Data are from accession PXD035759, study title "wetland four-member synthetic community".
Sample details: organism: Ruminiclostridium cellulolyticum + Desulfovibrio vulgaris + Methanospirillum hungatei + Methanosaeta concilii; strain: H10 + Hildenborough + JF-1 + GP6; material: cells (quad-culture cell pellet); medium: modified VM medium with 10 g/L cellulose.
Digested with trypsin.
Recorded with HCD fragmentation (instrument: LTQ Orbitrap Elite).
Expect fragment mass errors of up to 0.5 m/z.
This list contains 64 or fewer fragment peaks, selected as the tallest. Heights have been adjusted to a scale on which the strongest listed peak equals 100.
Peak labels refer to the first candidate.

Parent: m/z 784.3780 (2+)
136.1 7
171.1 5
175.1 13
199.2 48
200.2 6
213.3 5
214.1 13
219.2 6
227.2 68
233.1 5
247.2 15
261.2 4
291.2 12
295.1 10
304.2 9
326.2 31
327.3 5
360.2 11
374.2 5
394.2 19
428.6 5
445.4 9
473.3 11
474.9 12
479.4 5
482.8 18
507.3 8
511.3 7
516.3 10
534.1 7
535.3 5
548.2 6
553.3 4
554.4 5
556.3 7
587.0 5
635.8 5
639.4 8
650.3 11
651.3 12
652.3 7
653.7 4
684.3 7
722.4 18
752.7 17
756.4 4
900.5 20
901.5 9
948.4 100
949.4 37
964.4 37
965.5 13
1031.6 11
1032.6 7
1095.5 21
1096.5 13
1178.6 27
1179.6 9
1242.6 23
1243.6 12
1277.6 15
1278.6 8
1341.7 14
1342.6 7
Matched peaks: y1 +R = 175.1, y2 +E = 304.2, y6 = 722.4, y8 +PE = 948.4, y8++ = 474.9, y9 +M[Oxidation] = 1095.5, y9++ = 548.2, y10 +F = 1242.6, y11 +V = 1341.7, b2 +II = 227.2, b3 +V = 326.2, b4 +F = 473.3, y4-H2O = 516.3, a2 = 199.2, a4 = 445.4, y8 isotope = 949.4, y9 isotope = 1096.5, y10 isotope = 1243.6, y11 isotope = 1342.6
Candidates, best first:
* IIVFM[Oxidation]PEGMTEER: 75%
* IIVFMPEGM[Oxidation]TEER: 25%
Same sequence; the site is what is uncertain.
Source protein: Pyridoxal-5'-phosphate-dependent protein beta subunit (Ccel_0413, B8I5Y0)
Taxon: Ruminiclostridium cellulolyticum